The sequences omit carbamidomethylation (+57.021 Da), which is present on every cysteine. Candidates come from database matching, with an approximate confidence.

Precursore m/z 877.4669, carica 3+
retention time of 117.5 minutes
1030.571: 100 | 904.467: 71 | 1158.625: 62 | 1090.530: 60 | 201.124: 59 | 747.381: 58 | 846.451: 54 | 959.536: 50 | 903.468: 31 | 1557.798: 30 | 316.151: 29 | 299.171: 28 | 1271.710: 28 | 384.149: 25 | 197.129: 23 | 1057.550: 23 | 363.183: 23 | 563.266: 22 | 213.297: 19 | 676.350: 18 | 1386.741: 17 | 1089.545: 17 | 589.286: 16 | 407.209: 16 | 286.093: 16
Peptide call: AAVVAEHPALADILPRCAVMVDGVR
Certainty: 0.50
Runners-up: none
Precursor neutral mass: 2629.379 Da
Peak annotations: y6 at 676.350; b9 at 846.451; b10 +L at 959.536; b11 +A at 1030.571

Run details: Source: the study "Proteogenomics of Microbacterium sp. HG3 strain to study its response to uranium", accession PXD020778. Derived from Microbacterium sp. Sample details: strain: HG3. Enzyme: trypsin. Tandem mass spectra were obtained on Q Exactive HF.